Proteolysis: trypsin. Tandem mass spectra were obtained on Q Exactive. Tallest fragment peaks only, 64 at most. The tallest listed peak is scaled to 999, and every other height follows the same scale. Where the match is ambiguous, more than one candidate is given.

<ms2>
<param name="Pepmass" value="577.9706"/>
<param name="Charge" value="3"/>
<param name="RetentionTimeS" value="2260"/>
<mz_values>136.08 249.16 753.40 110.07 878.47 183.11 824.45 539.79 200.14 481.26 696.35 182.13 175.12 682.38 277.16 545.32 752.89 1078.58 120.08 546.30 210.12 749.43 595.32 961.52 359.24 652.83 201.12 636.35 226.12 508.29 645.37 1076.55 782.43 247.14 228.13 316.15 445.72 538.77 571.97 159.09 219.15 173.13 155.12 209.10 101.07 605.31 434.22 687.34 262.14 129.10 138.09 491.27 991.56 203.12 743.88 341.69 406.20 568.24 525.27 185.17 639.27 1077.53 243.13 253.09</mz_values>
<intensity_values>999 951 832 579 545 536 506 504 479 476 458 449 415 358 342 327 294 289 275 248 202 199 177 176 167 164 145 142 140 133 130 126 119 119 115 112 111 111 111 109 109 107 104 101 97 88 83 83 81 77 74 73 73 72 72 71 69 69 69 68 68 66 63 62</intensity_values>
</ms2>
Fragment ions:
| m/z | ion |
|---|---|
| 101.07 | a1 |
| 110.07 | imm H |
| 159.09 | imm W |
| 173.13 | LS-CO internal |
| 175.12 | y1 |
| 183.11 | LS-H2O internal |
| 200.14 | a2 |
| 201.12 | LS internal |
| 209.10 | HA internal |
| 210.12 | b2-H2O |
| 228.13 | b2 |
| 253.09 | DH internal |
| 316.15 | LSD internal |
| 341.69 | y5++ |
| 359.24 | y3 |
| 445.72 | b8-H2O++ |
| 481.26 | y8++ |
| 525.27 | b5-H2O |
| 538.77 | y9++ |
| 545.32 | y4 |
| 571.97 | precursor-H2O+++ |
| 595.32 | y10++ |
| 652.83 | y11++ |
| 682.38 | y5 |
| 687.34 | b12++ |
| 696.35 | y12++ |
| 743.88 | y13-H2O++ |
| 752.89 | y13++ |
| 824.45 | y7 |
| 961.52 | y8 |
| 1076.55 | y9 |
Proposed peptide: QVLSDLDHAAHWAIR (prob. 0.99)
PTMs: none
Calculated mass: 1730.8853 Da
Explained intensity: 47%
Cleavages seen: 11 of 14
Residues whose order the peaks leave open: Q1-V2, A13-I14